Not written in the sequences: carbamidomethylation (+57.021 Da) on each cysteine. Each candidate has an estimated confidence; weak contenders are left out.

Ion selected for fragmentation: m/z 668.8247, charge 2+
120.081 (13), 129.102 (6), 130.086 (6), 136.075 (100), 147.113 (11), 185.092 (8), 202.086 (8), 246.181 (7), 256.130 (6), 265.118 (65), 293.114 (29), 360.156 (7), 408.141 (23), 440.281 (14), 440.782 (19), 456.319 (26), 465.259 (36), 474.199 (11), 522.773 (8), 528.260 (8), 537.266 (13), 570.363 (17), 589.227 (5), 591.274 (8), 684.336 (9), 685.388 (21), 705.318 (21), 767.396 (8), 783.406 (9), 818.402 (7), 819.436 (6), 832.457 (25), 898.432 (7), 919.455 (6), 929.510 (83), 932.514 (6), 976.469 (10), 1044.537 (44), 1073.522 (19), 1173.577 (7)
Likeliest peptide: YEDPFDNPLVK
Certainty: very strong
Modified residues: none; Precursor error: +0.1 ppm; Explained intensity: 75%; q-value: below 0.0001; Protein match: Sister chromatid cohesion protein 1 (KIW84_050274, A0A9D4WI47); Protein positions: 135-145; Observed mass: 1335.635 Da; Stretches of unproven order: P8-L9
Ions assigned: 147.113 y1, 246.181 y2, 456.319 y4, 570.363 y5, 685.388 y6, 832.457 y7, 929.510 y8, 465.259 y8^2, 1044.537 y9, 522.773 y9^2, 1173.577 y10, 293.114 b2, 408.141 b3, 129.102 y1-18, 130.086 y1-17, 265.118 a2, 360.156 internal-DPF, 474.199 internal-PFDN, 684.336 internal-PFDNPL, 120.081 immonium F, 136.075 immonium Y

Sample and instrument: The sample under study is from Lathyrus oleraceus. Experimental condition: material: chloroplast membrane fraction; extract: sucrose gradient membrane fraction, in-gel tryptic digest. The digestion used trypsin. The experiment used Orbitrap Eclipse as its mass spectrometer.